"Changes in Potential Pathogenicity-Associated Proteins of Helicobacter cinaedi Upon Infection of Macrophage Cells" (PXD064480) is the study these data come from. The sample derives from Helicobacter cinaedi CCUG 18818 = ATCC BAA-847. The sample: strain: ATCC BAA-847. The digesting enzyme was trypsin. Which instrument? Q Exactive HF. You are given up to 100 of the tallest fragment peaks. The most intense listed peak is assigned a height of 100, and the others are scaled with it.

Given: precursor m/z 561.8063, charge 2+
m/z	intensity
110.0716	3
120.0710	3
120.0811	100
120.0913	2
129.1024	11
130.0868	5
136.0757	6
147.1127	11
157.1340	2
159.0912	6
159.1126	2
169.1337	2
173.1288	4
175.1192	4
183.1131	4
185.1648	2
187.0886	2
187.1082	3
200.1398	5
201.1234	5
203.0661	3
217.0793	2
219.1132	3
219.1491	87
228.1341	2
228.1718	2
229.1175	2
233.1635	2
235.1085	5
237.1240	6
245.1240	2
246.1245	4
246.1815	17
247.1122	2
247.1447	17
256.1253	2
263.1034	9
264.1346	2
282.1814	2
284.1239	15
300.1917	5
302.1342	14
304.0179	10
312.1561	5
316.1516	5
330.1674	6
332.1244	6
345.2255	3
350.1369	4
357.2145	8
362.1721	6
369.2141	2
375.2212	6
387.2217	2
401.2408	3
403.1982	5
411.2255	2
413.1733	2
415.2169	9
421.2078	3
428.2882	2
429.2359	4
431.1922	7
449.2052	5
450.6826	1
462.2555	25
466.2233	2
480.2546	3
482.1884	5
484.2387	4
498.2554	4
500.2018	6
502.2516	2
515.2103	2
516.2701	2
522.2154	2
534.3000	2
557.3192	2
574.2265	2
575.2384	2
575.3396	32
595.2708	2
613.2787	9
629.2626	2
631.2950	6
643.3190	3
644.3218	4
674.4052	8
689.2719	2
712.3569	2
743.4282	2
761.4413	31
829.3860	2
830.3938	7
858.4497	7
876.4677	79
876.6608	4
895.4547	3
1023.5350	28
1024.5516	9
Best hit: VFDSVLSEVK
Estimated confidence: 99%
Theoretical neutral mass: 1121.5968 Da
Backbone bonds with an ion: 9 of 9
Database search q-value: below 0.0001
Precursor neutral mass: 1121.598 Da
Peak identities: 147.1127 [y1] | 246.1815 [y2] | 375.2212 [y3] | 462.2555 [y4] | 575.3396 [y5] | 674.4052 [y6] | 761.4413 [y7] | 876.4677 [y8] | 1023.5350 [y9] | 247.1447 [b2] | 362.1721 [b3] | 449.2052 [b4] | 129.1024 [y1-H2O] | 130.0868 [y1-NH3] | 228.1718 [y2-H2O] | 357.2145 [y3-H2O] | 743.4282 [y7-H2O] | 858.4497 [y8-H2O] | 431.1922 [b4-H2O] | 219.1491 [a2] | 421.2078 [a4] | 159.1126 [int SV-CO] | 173.1288 [int LS-CO] | 183.1131 [int LS-H2O] | 187.1082 [int SV] | 201.1234 [int LS] | 203.0661 [int DS] | 229.1175 [int EV] | 235.1085 [int FD-CO] | 263.1034 [int FD] | 282.1814 [int SVL-H2O] | 284.1239 [int DSV-H2O] | 300.1917 [int SVL] | 302.1342 [int DSV] | 312.1561 [int LSE-H2O] | 316.1516 [int SEV] | 330.1674 [int LSE] | 332.1244 [int FDS-H2O] | 350.1369 [int FDS] | 387.2217 [int SVLS] | 415.2169 [int DSVL] | 429.2359 [int VLSE] | 120.0811 [Imm-F]